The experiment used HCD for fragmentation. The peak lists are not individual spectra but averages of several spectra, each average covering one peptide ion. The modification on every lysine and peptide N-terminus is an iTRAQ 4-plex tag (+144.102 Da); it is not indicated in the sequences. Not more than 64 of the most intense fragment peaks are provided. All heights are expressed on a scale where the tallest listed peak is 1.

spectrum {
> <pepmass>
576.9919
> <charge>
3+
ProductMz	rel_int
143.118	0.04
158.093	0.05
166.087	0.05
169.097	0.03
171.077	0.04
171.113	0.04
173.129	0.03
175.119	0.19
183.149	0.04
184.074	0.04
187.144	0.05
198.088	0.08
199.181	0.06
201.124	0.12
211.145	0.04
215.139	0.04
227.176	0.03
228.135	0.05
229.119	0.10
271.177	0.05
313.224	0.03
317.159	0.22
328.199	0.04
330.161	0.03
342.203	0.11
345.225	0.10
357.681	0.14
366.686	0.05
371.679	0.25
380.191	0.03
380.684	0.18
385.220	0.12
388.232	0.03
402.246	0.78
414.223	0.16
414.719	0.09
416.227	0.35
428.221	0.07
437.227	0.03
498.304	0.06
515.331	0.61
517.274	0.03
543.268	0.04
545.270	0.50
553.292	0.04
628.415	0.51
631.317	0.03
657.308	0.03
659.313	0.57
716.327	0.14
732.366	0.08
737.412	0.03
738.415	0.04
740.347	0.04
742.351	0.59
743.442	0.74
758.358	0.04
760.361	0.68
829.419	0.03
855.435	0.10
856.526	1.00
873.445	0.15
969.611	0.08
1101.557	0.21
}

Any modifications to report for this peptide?
No.

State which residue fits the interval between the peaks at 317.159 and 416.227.
The difference is 99.068, which corresponds to valine (V), residue mass 99.068.

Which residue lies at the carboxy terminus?
It is arginine (R).

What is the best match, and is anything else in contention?
GDVENTILDILGGLR - confident

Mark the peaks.
143.118 int LG-CO, 158.093 y1-NH3, 171.113 int LG, 175.119 y1, 187.144 int TI-CO, 199.181 int IL-CO, 201.124 int VE-CO, 215.139 int TI, 227.176 int IL, 228.135 int LGG, 229.119 int VE, 271.177 y2-NH3, 317.159 b2, 328.199 y3-NH3, 342.203 int ILD, 345.225 y3, 385.220 y4-NH3, 388.232 a3, 402.246 y4, 416.227 b3, 498.304 y5-NH3, 515.331 y5, 517.274 a4, 545.270 b4, 628.415 y6, 631.317 a5, 659.313 b5, 732.366 a6, 742.351 b6-H2O, 743.442 y7, 760.361 b6, 855.435 b7-H2O, 856.526 y8, 873.445 b7, 969.611 y9, 1101.557 b9

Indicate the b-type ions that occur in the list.
b2, b3, b4, b5, b6, b7 and b9.